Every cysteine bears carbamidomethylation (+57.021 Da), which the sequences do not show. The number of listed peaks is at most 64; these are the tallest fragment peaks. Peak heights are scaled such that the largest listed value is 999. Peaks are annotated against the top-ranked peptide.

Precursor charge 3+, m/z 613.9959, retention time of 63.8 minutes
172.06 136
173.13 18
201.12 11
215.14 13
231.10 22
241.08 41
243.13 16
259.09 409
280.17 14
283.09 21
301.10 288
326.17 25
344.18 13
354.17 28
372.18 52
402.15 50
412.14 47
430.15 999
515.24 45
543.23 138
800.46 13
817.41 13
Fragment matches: none made
ID: no confident match
Neutral mass: 1838.966 Da

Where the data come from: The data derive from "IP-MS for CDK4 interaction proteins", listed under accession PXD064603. The sample comes from Homo sapiens. Conditions of this sample: strain: HEK-293T; material: cells; genotype: Flag-CDK4 overexpression; treatment: anti-Flag immunoprecipitation; time: 48 h after transfection; extract: Flag M2-agarose pull-down, SDS-PAGE. Proteolytic enzyme: trypsin. Acquisition: HCD on Orbitrap Fusion Lumos.